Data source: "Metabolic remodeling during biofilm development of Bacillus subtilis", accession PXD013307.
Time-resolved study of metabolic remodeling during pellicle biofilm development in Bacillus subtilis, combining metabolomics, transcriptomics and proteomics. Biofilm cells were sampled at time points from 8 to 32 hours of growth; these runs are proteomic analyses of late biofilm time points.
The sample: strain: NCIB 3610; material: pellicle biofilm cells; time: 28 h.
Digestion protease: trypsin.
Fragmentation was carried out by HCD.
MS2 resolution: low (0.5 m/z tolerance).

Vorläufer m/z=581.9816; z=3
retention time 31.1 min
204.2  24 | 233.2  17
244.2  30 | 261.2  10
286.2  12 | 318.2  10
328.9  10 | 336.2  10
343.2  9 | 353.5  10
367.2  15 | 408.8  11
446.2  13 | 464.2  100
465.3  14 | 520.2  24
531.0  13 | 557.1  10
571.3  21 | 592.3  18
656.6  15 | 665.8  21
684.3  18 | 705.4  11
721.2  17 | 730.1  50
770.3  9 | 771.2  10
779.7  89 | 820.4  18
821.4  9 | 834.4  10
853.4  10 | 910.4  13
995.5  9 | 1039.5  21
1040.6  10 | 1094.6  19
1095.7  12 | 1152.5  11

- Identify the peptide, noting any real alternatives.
  GEVERLPEELKPYGK
Estimated confidence: 99%

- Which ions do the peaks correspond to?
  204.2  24 y2 | 233.2  17 ?
244.2  30 ? | 261.2  10 ?
286.2  12 b5 2+ or b3 | 318.2  10 ?
328.9  10 ? | 336.2  10 ?
343.2  9 ? | 353.5  10 ?
367.2  15 y3 | 408.8  11 y7-H2O 2+
446.2  13 y4-H2O | 464.2  100 y4
465.3  14 y4 isotope | 520.2  24 b9 2+ or y13 3+
531.0  13 y9 2+ | 557.1  10 ?
571.3  21 b5 | 592.3  18 y5
656.6  15 ? | 665.8  21 y11 2+
684.3  18 b6 | 705.4  11 y6
721.2  17 ? | 730.1  50 y12 2+
770.3  9 ? | 771.2  10 b13 2+
779.7  89 y13 2+ | 820.4  18 ?
821.4  9 ? | 834.4  10 y7
853.4  10 ? | 910.4  13 b8
995.5  9 ? | 1039.5  21 b9
1040.6  10 b9 isotope | 1094.6  19 ?
1095.7  12 ? | 1152.5  11 b10

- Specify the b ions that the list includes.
  b5, b6, b8, b9, b10 and b13.

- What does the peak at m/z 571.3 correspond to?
  That peak, m/z 571.3, is b5: the first 5 residues (GEVER), charge 1+.